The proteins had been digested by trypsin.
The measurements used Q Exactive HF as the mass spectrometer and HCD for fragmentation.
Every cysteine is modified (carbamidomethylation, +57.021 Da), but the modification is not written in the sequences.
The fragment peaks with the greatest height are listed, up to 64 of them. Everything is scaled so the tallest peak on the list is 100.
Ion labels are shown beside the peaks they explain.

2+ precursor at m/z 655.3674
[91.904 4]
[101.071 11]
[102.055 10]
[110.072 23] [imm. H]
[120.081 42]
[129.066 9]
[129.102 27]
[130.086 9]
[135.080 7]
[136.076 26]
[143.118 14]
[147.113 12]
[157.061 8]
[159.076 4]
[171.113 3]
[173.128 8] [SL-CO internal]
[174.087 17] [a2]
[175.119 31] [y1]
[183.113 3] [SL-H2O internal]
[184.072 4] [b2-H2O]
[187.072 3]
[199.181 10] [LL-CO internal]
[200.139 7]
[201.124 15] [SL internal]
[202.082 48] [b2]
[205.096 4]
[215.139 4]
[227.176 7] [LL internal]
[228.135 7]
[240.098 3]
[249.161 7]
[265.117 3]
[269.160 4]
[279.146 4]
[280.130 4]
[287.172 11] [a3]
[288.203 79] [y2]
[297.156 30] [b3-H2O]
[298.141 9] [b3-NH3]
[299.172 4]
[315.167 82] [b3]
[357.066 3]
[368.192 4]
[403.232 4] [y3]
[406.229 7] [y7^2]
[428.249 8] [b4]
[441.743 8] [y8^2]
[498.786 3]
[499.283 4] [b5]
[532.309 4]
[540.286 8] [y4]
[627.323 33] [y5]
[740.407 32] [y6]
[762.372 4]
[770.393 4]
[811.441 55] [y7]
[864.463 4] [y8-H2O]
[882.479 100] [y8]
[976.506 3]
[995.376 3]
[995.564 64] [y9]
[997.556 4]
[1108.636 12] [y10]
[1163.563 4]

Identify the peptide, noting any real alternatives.
NSLLAALSHDLR [0.99]

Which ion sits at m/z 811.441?
That's y7 at m/z 811.441, in other words the last 7 residues (ALSHDLR), charge 1+.

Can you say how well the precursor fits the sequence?
Theoretical m/z = 655.3648, thus error = +4.0 ppm.